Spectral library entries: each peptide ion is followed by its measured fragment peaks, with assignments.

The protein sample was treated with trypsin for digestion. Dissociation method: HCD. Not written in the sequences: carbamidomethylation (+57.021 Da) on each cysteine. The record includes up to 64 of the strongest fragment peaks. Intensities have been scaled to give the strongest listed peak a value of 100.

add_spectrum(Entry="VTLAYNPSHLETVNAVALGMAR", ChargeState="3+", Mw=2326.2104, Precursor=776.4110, mz=[157.133,173.129,175.119,183.113,187.144,201.123,215.139,235.108,278.115,285.155,286.176,296.196,314.207,322.150,349.151,377.197,385.244,434.217,547.302,549.291,564.280,618.338,620.338,647.321,665.330,717.407,741.396,783.380,788.444,805.920,806.412,824.437,824.920,833.440,833.941,878.441,881.954,890.465,902.487,912.428,913.443,949.477,971.990,1001.546,1007.510,1013.483,1055.545,1056.545,1064.054,1064.551,1102.602,1114.581,1126.550,1225.618,1226.601,1231.647,1308.649,1326.656,1344.726,1425.745,1481.791,1568.814,1665.877,1666.874], intensity=[5.6,32.5,13.9,22.9,15.1,35.3,11.5,6.3,11.5,8.1,14.0,48.3,9.6,5.6,5.5,6.0,12.5,42.7,36.1,6.0,12.1,100.0,10.3,6.9,6.0,48.6,14.3,9.1,33.1,6.0,6.9,5.9,8.5,28.4,33.2,9.6,8.2,11.9,65.1,5.9,7.7,10.5,13.6,18.4,18.1,6.0,6.6,7.0,16.3,28.4,29.9,7.3,8.5,12.2,11.8,38.7,11.5,12.1,31.7,5.6,12.5,6.7,10.0,11.5], assignment=["","a2","y1","b2-H2O","int. TL-CO","b2","int. TL","int. AY","int. YN","int. VNA","int. TLA","b3-H2O","b3","int. PSH","int. AYN","y3","b4","y4","y5","","int. PSHLE","y6","","","","y7","y14²⁺","","y8","b15²⁺","","y16-H2O²⁺","y16-NH3²⁺","y16²⁺","y16²⁺ M+1","","b17-H2O²⁺","y17²⁺","y9","","","","y18²⁺","y10","y19²⁺","","y20-NH3²⁺","","y20²⁺","y20²⁺ M+1","y11","y21²⁺","","b11","","y12","b12-H2O","b12","y13","b13","y14","y15","y16","y16 M+1"])
P(correct): 0.99